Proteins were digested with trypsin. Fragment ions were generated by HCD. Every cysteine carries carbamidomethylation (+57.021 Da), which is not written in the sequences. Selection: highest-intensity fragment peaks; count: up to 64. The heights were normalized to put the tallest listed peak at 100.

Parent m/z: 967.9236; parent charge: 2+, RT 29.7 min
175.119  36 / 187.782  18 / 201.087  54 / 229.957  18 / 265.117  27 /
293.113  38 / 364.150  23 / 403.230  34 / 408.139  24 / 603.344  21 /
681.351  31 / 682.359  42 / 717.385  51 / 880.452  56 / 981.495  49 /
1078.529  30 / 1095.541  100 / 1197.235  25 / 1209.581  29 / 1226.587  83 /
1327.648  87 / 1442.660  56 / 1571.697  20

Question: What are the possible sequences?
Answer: AEYEDTMNTYNSIVER (99%)

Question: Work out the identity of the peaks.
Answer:
175.119 → y(1)
201.087 → b(2)
265.117 → internal TY
293.113 → internal EY
364.150 → b(3)
403.230 → y(3)
408.139 → internal YED
603.344 → y(5)
717.385 → y(6)
880.452 → y(7)
981.495 → y(8)
1095.541 → y(9)
1226.587 → y(10)
1442.660 → y(12)
1571.697 → y(13)

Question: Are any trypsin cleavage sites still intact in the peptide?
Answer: No missed cleavages.

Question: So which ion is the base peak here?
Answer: At m/z 1095.541: y(9), corresponding to the last 9 residues (NTYNSIVER), charge 1+.

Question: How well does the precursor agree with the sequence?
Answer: We calculate m/z 967.9255, so the error is -1.9 ppm.